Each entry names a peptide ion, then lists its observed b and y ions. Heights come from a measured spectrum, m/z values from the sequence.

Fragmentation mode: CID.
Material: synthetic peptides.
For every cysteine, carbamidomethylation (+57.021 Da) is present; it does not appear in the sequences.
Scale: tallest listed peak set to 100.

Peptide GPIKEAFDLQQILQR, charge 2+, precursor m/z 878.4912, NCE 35
268.166 4 b3
303.178 11 y2
372.208 1 b7^2
396.261 9 b4
416.262 29 y3
486.263 1 b9^2
507.291 17 y8^2
525.303 18 b5
529.346 22 y4
550.293 1 b10^2
596.340 25 b6
614.322 3 b11^2
616.343 1 y10^2
657.404 37 y5
670.864 1 b12^2
680.865 1 y11^2
727.406 3 b13^2
743.409 38 b7
744.912 100 y12^2
785.463 43 y6
791.435 1 b14^2
801.454 10 y13^2
849.981 5 y14^2
858.436 53 b8
898.547 82 y7
971.520 29 b9
1013.574 78 y8
1099.578 26 b10
1160.642 78 y9
1227.637 17 b11
1231.679 85 y10
1340.721 37 b12
1360.722 82 y11
1453.805 20 b13
1488.817 9 y12
1581.864 15 b14
1601.901 3 y13

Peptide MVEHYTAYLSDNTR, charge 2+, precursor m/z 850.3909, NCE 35
276.167 1 y2
360.159 1 b3
390.210 11 y3
416.687 1 b7^2
470.230 1 y8^2
497.218 13 b4
498.218 1 b8^2
505.237 7 y4
592.269 34 y5
598.276 1 b10^2
602.286 2 y10^2
660.281 34 b5
670.815 32 y11^2
705.353 38 y6
712.811 1 b12^2
735.336 14 y12^2
761.329 21 b6
763.335 3 b13^2
784.871 6 y13^2
832.366 54 b7
868.416 42 y7
939.453 36 y8
995.429 23 b8
1040.501 100 y9
1108.513 18 b9
1195.545 5 b10
1203.564 63 y10
1310.572 9 b11
1340.623 12 y11
1424.615 2 b12
1469.666 5 y12
1525.663 2 b13
1568.734 1 y13

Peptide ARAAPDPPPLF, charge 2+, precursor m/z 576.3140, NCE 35
166.086 6 y1
228.146 5 b2
234.140 1 b5^2
279.170 3 y2
299.183 2 b3
340.180 2 b7^2
370.220 20 b4
376.223 17 y3
388.706 15 b8^2
437.233 38 b9^2
467.272 3 b5
473.276 24 y4
493.775 93 b10^2
570.329 100 y5
582.299 79 b6
679.352 23 b7
685.356 3 y6
776.405 7 b8
782.408 20 y7
853.445 1 y8
873.458 3 b9
924.483 3 y9
986.542 16 b10

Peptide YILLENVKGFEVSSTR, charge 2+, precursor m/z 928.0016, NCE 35
276.167 1 y2
277.155 4 b2
363.199 2 y3
390.239 8 b3
441.719 1 y8^2
450.231 9 y4
487.289 1 b8^2
503.323 3 b4
505.767 2 y9^2
549.299 15 y5
555.301 1 y10^2
589.334 1 b10^2
612.323 5 y11^2
632.365 4 b5
676.844 6 y12^2
678.342 15 y6
703.390 1 b12^2
733.386 13 y13^2
746.408 3 b6
789.928 21 y14^2
790.422 32 b14^2
825.410 12 y7
840.946 1 b15^2
845.477 15 b7
846.470 12 y15^2
882.432 100 y8
973.572 2 b8
1010.527 69 y9
1030.593 5 b9
1109.595 18 y10
1177.662 5 b10
1223.638 33 y11
1306.704 5 b11
1352.680 26 y12
1405.773 4 b12
1465.765 9 y13
1492.805 1 b13
1578.849 5 y14
1579.837 5 b14
1680.884 1 b15
1691.933 1 y15

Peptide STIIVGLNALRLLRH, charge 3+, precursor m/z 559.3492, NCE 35
156.077 1 y1
189.087 2 b2
213.135 1 y3^2
302.171 7 b3
312.178 1 y2
347.727 2 y5^2
404.269 2 y6^2
415.255 12 b4
425.262 1 y3
439.788 2 y7^2
496.809 18 y8^2
514.324 11 b5
538.346 5 y4
553.351 4 y9^2
569.851 1 b11^2
571.345 1 b6
581.862 63 y10^2
626.393 1 b12^2
631.396 63 y11^2
682.935 1 b13^2
684.429 1 b7
687.938 100 y12^2
694.447 1 y5
744.480 57 y13^2
760.985 5 b14^2
795.004 1 y14^2
798.472 1 b8
807.531 1 y6
869.509 1 b9
878.568 1 y7
982.593 1 b10
1138.694 1 b11
1251.778 1 b12

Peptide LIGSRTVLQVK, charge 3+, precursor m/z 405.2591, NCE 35
147.113 1 y1
227.175 7 b2
244.166 1 y4^2
246.181 1 y2
264.169 1 b5^2
284.197 1 b3
293.700 1 y5^2
314.692 1 b6^2
344.224 1 y6^2
364.227 1 b7^2
371.229 1 b4
374.240 1 y3
422.274 1 y7^2
465.790 1 y8^2
487.324 1 y4
494.301 100 y9^2
527.330 1 b5
550.843 8 y10^2
586.392 1 y5
628.378 1 b6
687.440 1 y6
727.446 1 b7
840.530 1 b8
843.541 1 y7

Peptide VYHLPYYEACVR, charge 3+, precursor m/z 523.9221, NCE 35
175.119 8 y1
200.603 1 b3^2
217.613 2 y3^2
253.131 9 y4^2
257.145 1 b4^2
263.139 1 b2
274.187 11 y2
305.671 1 b5^2
317.652 7 y5^2
387.203 16 b6^2
399.184 44 y6^2
400.198 6 b3
434.218 50 y3
468.734 67 b7^2
480.716 3 y7^2
505.255 100 y4
513.282 9 b4
529.242 1 y8^2
533.256 27 b8^2
568.774 43 b9^2
585.784 2 y9^2
610.335 3 b5
634.298 81 y5
648.790 8 b10^2
654.314 4 y10^2
698.324 7 b11^2
735.845 3 y11^2
773.398 37 b6
797.361 17 y6
936.461 17 b7
960.424 1 y7
1057.477 1 y8
1065.504 5 b8
1136.541 1 b9
1296.572 1 b10

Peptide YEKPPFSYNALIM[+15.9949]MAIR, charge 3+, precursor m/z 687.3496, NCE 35
211.108 1 b3^2
288.203 28 y2
293.113 9 b2
308.160 1 b5^2
319.162 3 y5^2
359.240 12 y3
375.704 15 y6^2
381.695 2 b6^2
421.208 9 b3
425.211 2 b7^2
432.246 16 y7^2
467.764 3 y8^2
490.281 28 y4
518.261 2 b4
524.786 8 y9^2
563.764 9 b9^2
599.282 14 b10^2
606.317 8 y10^2
615.314 2 b5
637.316 75 y5
655.824 35 b11^2
712.366 15 b12^2
723.368 2 y12^2
750.400 100 y6
762.382 4 b6
771.894 3 y13^2
785.884 8 b13^2
820.420 24 y14^2
849.414 7 b7
851.404 9 b14^2
863.484 51 y7
884.468 30 y15^2
886.923 39 b15^2
934.521 25 y8
943.465 31 b16^2
948.989 2 y16^2
1012.477 9 b8
1048.564 7 y9
1126.520 4 b9
1197.557 9 b10
1211.628 1 y10
1298.660 1 y11
1310.642 6 b11
1423.726 1 b12
1445.728 1 y12
1639.833 1 y14

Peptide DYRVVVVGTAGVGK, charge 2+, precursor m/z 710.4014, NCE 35
204.134 13 y2
279.098 3 b2
295.169 1 y7^2
303.203 19 y3
360.224 39 y4
394.237 1 y9^2
416.240 3 b7^2
431.261 28 y5
435.199 17 b3
444.751 2 b8^2
493.306 3 y11^2
530.793 5 b10^2
532.309 13 y6
534.267 11 b4
559.304 15 b11^2
571.356 31 y12^2
589.330 94 y7
608.838 4 b12^2
633.336 41 b5
637.349 6 b13^2
688.399 79 y8
732.404 58 b6
787.467 41 y9
831.472 92 b7
886.536 23 y10
888.494 17 b8
985.604 30 y11
989.541 30 b9
1060.579 37 b10
1117.600 71 b11
1141.705 1 y12
1216.668 100 b12
1273.690 32 b13
1304.769 1 y13

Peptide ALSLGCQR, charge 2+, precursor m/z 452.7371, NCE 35
175.119 6 y1
185.128 20 b2
260.618 1 y4^2
272.160 14 b3
303.178 5 y2
317.160 3 y5^2
360.677 100 y6^2
385.245 9 b4
417.219 9 y7^2
442.266 7 b5
463.208 11 y3
520.230 71 y4
602.297 1 b6
633.314 22 y5
720.346 84 y6
730.355 2 b7
833.430 1 y7